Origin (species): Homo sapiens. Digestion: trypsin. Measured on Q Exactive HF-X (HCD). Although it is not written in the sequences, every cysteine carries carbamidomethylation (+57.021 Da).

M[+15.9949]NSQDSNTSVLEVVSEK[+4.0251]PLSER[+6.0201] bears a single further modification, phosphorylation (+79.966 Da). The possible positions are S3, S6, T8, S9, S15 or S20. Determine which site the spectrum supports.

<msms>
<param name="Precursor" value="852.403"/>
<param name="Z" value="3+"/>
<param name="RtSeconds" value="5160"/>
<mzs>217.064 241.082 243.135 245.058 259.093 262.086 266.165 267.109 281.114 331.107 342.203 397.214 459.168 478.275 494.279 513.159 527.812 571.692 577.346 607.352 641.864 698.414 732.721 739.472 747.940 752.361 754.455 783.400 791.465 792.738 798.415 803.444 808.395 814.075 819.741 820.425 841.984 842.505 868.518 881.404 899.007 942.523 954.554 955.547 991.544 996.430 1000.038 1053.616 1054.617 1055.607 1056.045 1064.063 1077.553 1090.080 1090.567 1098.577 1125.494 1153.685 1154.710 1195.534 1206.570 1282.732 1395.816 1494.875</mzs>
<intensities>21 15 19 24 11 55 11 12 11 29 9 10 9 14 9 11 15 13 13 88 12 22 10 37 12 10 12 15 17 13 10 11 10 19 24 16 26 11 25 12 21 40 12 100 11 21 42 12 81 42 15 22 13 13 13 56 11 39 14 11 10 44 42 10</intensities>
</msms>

Checked against y17^2 at 942.523, y18^2 at 1000.038 and y19^2 at 1064.063: S3 fits, no fit for S6. It is S3, and not T8, that fits y15^2 at 841.984, y17^2 at 942.523 and y18^2 at 1000.038. The ions y15^2 at 841.984, y17^2 at 942.523 and y18^2 at 1000.038 fit S3 and not S9. The modification sits at S3, so the peptide is M[+15.9949]NS[+79.9663]QDSNTSVLEVVSEK[+4.0251]PLSER[+6.0201].

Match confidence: very strong, 99%
Peak annotations: 243.14: internal LE, 245.06: b2-NH3, 262.09: b2, 331.11: b3-H3PO4, 342.20: internal VLE, 397.21: y3, 459.17: b4-H3PO4, 478.28: y8^2, 527.81: y9^2, 577.35: y10^2, 607.35: y5, 641.86: y11^2, 698.41: y12^2, 739.47: y6, 747.94: y13^2, 791.47: y14^2, 819.74: parent-H3PO4^3, 841.98: y15^2, 868.52: y7, 899.01: y16^2, 942.52: y17^2, 955.55: y8, 1000.04: y18^2, 1054.62: y9, 1064.06: y19^2, 1098.58: y20-H3PO4^2, 1153.69: y10, 1282.73: y11, 1395.82: y12, 1494.88: y13